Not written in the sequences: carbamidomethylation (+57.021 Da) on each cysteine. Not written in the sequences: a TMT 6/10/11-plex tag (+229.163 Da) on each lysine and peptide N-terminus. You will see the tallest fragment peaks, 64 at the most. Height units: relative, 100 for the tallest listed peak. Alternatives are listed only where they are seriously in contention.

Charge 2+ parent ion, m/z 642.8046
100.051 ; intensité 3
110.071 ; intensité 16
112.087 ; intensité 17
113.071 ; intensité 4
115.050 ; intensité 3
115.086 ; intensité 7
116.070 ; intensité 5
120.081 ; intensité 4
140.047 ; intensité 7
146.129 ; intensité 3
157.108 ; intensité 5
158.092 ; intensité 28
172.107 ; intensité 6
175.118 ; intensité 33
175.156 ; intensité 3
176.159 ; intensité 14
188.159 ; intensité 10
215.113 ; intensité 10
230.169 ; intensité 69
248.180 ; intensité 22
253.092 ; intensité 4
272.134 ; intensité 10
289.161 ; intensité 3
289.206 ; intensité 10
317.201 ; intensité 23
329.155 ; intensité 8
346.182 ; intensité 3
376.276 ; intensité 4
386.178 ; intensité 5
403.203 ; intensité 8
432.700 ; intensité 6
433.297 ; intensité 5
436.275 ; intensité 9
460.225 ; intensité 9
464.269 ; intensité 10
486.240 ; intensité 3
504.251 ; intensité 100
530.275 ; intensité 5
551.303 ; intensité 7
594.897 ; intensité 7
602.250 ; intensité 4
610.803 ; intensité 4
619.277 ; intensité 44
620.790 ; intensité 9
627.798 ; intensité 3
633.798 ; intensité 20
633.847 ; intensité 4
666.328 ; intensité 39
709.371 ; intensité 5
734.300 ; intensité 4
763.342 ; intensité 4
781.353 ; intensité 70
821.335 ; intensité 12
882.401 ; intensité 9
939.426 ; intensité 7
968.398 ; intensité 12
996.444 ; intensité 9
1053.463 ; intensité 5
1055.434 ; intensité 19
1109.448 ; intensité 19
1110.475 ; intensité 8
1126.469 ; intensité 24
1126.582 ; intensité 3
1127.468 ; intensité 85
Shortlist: {"SFSDDTGGGGR": "firm, 99%"}
Modifications: only the fixed ones
Chemical formula: C49[13C]4H82N15[15N]O21
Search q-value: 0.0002
Protein: E3 ubiquitin-protein ligase UBR4 (NEMVEDRAFT_v1g183554, A7RYW5)
Taxon: Nematostella vectensis
Precursor neutral mass: 1283.595 Da
Residues the ladder does not order: none
Labelled peaks: y1 (175.118), y3 (289.161), y4 (346.182), y5 (403.203), y6 (504.251), y7 (619.277), y8 (734.300), y9 (821.335), y10 (968.398), b1 (317.201), b2 (464.269), b3 (551.303), b4 (666.328), b5 (781.353), b6 (882.401), b7 (939.426), b8 (996.444), b9 (1053.463), y1-18 (157.108), y1-17 (158.092), y2-17 (215.113), y3-17 (272.134), y4-17 (329.155), y5-17 (386.178), y6-18 (486.240), y7-17 (602.250), b5-18 (763.342), a1 (289.206), a2 (436.275), prec-18^2 (633.798), internal GG (115.050), immonium R-17 (112.087), immonium F (120.081), whole tag (230.169)

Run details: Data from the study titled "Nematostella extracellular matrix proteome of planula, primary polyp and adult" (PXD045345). The sample derives from Nematostella vectensis. Recorded for this sample: material: decellularized mesoglea (extracellular matrix). The protease here was trypsin. Measured on Q Exactive.